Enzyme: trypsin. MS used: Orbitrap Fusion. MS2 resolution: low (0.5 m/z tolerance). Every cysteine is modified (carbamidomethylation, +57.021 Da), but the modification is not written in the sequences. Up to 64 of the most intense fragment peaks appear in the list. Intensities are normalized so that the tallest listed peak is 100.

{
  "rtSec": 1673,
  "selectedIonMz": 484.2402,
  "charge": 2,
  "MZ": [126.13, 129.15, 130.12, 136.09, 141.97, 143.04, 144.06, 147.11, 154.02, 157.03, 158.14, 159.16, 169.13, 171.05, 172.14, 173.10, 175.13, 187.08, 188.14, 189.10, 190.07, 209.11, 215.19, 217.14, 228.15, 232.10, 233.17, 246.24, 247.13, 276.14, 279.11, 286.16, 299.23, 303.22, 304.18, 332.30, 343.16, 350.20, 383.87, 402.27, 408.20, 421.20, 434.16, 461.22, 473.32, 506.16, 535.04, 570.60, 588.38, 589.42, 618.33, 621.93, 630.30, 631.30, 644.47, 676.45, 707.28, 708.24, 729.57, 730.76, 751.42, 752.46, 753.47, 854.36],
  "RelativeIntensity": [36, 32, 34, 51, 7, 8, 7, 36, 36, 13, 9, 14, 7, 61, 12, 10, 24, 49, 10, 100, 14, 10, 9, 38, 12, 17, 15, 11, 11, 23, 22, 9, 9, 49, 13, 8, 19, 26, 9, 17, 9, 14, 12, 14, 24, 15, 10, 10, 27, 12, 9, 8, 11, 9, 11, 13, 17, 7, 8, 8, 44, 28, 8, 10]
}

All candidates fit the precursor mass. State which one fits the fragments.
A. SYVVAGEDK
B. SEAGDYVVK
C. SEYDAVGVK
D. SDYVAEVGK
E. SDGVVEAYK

C.

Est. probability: 0.99
Ion assignments: 189.10: a2, 136.09: imm(Y), 303.22: y3, 751.42: y7, 217.14: b2, 147.11: y1, 130.12: y1-NH3, 129.15: y1-H2O, 588.38: y6, 473.32: y5, 402.27: y4, 589.42: y6 isotope, 228.15: y2-H2O, 246.24: y2